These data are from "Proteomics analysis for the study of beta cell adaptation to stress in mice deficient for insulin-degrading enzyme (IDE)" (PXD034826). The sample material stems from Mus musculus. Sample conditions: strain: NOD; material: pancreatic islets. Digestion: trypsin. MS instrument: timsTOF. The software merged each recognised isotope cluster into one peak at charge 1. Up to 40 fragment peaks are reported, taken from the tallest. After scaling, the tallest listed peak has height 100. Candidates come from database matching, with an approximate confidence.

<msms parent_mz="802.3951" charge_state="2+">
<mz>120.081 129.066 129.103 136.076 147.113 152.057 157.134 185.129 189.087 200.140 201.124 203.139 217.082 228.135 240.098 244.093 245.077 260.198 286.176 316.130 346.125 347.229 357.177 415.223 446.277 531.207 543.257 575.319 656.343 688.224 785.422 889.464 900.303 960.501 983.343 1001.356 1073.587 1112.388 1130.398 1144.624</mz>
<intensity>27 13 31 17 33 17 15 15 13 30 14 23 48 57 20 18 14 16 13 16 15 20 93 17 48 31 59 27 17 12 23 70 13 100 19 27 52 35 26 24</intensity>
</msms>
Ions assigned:
| m/z | ion |
|---|---|
| 129.10 | y1-H2O |
| 147.11 | y1 |
| 189.09 | a2 |
| 217.08 | b2 |
| 346.13 | b3 |
| 347.23 | y3 |
| 531.21 | b5 |
| 889.46 | y8 |
| 960.50 | y9 |
| 1073.59 | y10 |
| 1144.62 | y11 |
Putative IDs:
1) TDENALAGNEELTVK (99%)
Theoretical neutral mass: 1602.7737 Da; Precursor error: +1.2 ppm; Matched intensity: 37%; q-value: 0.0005; Source protein: Endoplasmin (Hsp90b1, P08113); Species: Mus musculus; Neutral mass: 1602.776 Da